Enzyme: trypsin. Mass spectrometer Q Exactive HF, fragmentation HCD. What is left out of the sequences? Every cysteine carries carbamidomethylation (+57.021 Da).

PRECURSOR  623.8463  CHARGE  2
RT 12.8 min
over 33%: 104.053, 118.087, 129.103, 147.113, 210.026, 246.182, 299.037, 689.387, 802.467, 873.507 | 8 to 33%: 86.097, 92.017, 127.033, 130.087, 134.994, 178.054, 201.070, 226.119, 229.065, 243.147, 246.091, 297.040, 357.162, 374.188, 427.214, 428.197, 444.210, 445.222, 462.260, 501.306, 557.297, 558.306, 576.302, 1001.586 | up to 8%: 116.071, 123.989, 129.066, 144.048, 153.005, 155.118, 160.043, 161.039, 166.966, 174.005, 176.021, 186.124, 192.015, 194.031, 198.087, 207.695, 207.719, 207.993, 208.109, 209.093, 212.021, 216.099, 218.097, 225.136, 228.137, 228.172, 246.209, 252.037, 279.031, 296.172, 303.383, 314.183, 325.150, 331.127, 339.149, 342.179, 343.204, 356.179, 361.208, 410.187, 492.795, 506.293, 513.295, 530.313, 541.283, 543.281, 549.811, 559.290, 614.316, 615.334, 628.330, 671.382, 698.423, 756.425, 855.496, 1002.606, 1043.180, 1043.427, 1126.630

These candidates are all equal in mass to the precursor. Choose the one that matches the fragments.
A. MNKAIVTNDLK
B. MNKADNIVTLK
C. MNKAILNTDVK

Answer: C

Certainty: high
Fragment matches:
86.097: imm(L/I)
104.053: imm(M)
129.103: y_1-H2O
130.087: y_1-NH3
147.113: y_1
198.087: int(NT-H2O)
216.099: int(NT)
218.097: a_2
228.137: int(LN)
228.172: y_2-H2O
229.065: b_2-NH3
243.147: int(NK)
246.091: b_2
246.182: y_2
314.183: int(NKA)
331.127: int(NTD)
343.204: y_3-H2O
356.179: b_3-H2O
357.162: b_3-NH3
361.208: y_3
374.188: b_3
427.214: b_4-H2O
428.197: b_4-NH3
444.210: int(LNTD)
445.222: b_4
462.260: y_4
492.795: y_9-NH3 2+
501.306: y_9 2+
530.313: a_5
541.283: b_5-NH3
549.811: y_10-NH3 2+
558.306: b_5
576.302: y_5
615.334: parent-NH3 2+
671.382: b_6
689.387: y_6
802.467: y_7
855.496: y_8-H2O
873.507: y_8
1001.586: y_9